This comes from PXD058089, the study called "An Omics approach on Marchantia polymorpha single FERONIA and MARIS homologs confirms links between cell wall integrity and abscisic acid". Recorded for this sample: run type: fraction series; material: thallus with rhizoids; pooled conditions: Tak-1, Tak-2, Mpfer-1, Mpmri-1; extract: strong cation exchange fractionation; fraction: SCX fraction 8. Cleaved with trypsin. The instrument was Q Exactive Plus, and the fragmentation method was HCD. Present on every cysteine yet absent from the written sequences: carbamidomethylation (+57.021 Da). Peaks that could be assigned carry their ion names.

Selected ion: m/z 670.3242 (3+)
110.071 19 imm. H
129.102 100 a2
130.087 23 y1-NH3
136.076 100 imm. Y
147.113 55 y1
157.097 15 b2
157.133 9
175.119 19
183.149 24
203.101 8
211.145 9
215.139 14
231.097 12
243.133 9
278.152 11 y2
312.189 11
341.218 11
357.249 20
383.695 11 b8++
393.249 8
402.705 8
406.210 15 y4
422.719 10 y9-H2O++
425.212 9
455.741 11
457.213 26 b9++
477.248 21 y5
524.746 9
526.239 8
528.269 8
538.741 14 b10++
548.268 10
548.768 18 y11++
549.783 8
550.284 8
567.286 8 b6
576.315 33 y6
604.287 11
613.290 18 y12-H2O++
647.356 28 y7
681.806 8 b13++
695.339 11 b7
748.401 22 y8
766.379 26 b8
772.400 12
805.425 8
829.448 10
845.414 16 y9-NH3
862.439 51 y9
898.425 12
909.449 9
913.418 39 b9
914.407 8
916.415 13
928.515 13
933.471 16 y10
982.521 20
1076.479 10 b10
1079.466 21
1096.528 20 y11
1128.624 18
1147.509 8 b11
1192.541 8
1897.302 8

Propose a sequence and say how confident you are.
GVATHTQAM[Oxidation]YANTAVAGAMK, confident

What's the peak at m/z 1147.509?
Ion b11 is the peak at m/z 1147.509: the first 11 residues (GVATHTQAMYA), charge 1+.

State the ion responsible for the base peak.
m/z 136.076: imm. Y, the immonium ion of tyrosine.

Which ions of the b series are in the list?
b2, b6, b7, b8, b9, b10, b11 and b13.